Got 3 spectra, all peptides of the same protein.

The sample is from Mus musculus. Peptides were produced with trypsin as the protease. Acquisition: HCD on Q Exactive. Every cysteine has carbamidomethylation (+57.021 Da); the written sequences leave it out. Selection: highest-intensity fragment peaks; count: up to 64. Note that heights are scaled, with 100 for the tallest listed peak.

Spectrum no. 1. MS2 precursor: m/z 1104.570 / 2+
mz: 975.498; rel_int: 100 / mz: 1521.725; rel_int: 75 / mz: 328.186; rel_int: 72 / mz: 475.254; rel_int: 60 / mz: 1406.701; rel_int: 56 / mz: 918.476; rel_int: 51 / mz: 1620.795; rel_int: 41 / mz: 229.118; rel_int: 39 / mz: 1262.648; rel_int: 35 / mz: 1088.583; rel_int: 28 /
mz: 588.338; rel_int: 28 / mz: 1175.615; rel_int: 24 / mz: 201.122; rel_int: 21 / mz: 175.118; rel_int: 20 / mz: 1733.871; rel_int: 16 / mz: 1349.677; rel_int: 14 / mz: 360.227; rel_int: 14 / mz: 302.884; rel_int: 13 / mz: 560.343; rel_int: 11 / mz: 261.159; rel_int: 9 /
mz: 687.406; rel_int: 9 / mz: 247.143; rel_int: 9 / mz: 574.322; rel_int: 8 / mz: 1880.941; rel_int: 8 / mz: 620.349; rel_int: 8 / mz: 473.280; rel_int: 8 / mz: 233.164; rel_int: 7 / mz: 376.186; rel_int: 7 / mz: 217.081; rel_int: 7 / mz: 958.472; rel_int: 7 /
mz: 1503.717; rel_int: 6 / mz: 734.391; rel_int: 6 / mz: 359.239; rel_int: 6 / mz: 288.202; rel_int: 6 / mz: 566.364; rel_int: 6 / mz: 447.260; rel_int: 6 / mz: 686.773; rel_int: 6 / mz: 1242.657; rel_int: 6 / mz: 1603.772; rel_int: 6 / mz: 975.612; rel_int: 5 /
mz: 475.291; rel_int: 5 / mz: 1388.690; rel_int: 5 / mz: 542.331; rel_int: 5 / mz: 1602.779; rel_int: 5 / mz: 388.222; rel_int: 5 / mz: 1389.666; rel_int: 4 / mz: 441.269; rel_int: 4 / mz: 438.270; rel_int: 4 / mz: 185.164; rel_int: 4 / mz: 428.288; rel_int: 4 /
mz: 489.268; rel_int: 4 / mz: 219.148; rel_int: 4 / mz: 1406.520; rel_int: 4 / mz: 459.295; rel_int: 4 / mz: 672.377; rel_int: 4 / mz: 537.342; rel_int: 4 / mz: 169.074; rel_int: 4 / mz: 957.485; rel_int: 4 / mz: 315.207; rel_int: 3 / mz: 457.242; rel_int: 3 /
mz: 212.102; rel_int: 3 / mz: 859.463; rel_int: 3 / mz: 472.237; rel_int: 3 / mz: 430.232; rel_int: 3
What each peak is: y1 +R (175.118), y2 +I (288.202), y3 +A (359.239), y4 +N (473.280), y5 +F (620.349), y6 +N (734.391), y8 +PS (918.476), y9 +G (975.498), y10 +L (1088.583), y11 +S (1175.615), y12 +S (1262.648), y13 +S (1349.677), y14 +G (1406.701), y15 +D (1521.725), y16 +V (1620.795), y17 +L (1733.871), y18 +F (1880.941), b2 +DI (229.118), b3 +V (328.186), b4 +F (475.254), b5 +L (588.338), b6 +V (687.406), y9-H2O (957.485), y9-NH3 (958.472), y14-H2O (1388.690), y14-NH3 (1389.666), y15-H2O (1503.717), y16-H2O (1602.779), y16-NH3 (1603.772), b4-H2O (457.242), a2 (201.122), a4 (447.260), a5 (560.343), VF-CO internal (219.148), FL-CO internal (233.164), VF internal (247.143), FL internal (261.159), IVF internal (360.227), VFLV internal (459.295)
What it could be:
- DIVFLVDGSSSLGPSNFNAIR	0.99

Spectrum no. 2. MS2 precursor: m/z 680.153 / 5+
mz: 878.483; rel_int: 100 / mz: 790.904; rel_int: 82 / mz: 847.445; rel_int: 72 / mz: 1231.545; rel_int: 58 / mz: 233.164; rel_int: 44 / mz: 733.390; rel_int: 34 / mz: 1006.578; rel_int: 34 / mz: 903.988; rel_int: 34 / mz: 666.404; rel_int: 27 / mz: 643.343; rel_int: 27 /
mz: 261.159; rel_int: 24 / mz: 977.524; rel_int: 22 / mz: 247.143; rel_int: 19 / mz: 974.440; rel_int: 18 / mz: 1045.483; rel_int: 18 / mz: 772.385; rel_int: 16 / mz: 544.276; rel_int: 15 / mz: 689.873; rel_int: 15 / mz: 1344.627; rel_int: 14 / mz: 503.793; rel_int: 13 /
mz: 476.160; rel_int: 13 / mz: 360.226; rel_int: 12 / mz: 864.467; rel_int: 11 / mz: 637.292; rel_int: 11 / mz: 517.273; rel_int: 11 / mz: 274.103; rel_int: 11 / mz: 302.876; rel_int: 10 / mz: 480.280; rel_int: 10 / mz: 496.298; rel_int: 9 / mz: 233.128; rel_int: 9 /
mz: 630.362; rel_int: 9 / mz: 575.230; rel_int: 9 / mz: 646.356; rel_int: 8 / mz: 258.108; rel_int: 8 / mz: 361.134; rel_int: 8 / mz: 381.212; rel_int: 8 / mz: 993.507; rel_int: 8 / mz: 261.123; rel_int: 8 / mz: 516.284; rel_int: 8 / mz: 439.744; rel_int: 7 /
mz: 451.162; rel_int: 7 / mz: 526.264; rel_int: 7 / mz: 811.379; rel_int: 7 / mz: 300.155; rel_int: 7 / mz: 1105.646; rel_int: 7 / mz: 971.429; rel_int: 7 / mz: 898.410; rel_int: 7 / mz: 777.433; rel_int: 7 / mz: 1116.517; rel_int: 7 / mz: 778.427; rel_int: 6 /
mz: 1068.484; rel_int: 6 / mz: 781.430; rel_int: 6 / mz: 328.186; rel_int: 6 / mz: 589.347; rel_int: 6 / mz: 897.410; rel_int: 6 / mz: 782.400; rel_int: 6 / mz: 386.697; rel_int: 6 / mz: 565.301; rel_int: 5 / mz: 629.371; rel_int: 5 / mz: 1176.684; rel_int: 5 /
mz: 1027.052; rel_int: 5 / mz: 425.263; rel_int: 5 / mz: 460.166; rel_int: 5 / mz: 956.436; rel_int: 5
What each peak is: y3 +HIR (425.263), y4 +A (496.298), y6 +GI (666.404), y7 +D (781.430), y8 +P (878.483), y8^2+ (439.744), y9 +K (1006.578), y9^2+ (503.793), y10 +V (1105.646), y11 +A (1176.684), y12^2+ +D (646.356), y13^2+ +S (689.873), y14^2+ +S (733.390), y15^2+ +D (790.904), y16^2+ +I (847.445), y16^3+ (565.301), y17^2+ +L (903.988), y18^2+ +F (977.524), y19^2+ +V (1027.052), b2 +YP (261.123), b5 +PSV (544.276), b6 +V (643.343), b7 +E (772.385), b9 +SD (974.440), b10 +A (1045.483), b11 +A (1116.517), b12 +D (1231.545), b13 +I (1344.627), b5-H2O (526.264), b9-H2O (956.436), a2 (233.128), a5 (516.284), FL-CO internal (233.164), VF internal (247.143), DAA internal (258.108), FL internal (261.159), SDA internal (274.103), ADI internal (300.155), VVE internal (328.186), IVF internal (360.226), SSDA internal (361.134), PPSV internal (381.212), PPSVV internal (480.280)
What it could be:
- YPPSVVESDAADIVFLIDSSDAVKPDGIAHIR	0.90
- PYPSVVESDAADIVFLIDSSDAVKPDGIAHIR	0.10
The peaks leave doubt about the order of one residue pair.

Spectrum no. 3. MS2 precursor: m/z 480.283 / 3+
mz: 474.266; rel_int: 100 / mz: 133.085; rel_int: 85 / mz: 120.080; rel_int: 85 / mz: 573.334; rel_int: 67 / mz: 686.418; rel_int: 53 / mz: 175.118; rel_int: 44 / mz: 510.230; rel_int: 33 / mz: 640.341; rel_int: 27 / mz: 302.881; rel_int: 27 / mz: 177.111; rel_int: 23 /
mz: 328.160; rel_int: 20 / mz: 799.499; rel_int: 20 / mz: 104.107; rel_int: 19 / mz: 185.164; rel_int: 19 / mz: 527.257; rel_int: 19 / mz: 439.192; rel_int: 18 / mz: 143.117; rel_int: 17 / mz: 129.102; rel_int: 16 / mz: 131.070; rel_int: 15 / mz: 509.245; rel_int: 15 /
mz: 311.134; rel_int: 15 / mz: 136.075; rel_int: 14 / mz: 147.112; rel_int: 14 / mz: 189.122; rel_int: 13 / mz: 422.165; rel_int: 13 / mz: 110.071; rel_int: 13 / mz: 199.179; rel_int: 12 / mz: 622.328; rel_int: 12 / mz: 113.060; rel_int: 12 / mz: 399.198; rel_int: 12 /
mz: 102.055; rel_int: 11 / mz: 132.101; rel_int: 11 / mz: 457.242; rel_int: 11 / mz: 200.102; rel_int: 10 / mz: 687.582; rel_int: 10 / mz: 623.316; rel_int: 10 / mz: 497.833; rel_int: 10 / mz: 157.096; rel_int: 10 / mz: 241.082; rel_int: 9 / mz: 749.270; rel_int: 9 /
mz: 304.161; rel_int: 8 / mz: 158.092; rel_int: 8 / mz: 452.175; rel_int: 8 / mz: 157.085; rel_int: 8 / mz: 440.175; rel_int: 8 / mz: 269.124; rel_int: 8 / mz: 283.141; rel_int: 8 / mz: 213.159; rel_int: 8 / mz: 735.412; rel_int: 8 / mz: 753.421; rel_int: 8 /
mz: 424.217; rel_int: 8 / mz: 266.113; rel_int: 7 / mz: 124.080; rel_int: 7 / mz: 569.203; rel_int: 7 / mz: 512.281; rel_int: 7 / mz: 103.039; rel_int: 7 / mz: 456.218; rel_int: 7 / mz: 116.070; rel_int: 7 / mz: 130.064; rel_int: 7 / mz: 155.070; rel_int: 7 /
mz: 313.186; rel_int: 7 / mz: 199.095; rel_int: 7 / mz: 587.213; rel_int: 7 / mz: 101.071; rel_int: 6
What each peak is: y1 +R (175.118), y2 +E (304.161), y4 +GL (474.266), y5 +V (573.334), y6 +L (686.418), y7 +I (799.499), b2 +QA (200.102), b4 +GA (328.160), b5 +Q (456.218), b6 +A (527.257), b7 +L (640.341), b8 +I (753.421), y1-NH3 (158.092), y4-NH3 (457.242), b4-NH3 (311.134), b5-NH3 (439.192), b6-H2O (509.245), b6-NH3 (510.230), b7-H2O (622.328), b7-NH3 (623.316), b8-H2O (735.412), a1 (101.071), VG-CO internal (129.102), VG internal (157.096), LV-CO internal (185.164), LV internal (213.159), QAL internal (313.186), imm. E (102.055)
What it could be:
- QAGAQALILVGLER	0.99

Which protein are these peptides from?
Collagen alpha-3(VI) chain (Col6a3, E9PWQ3).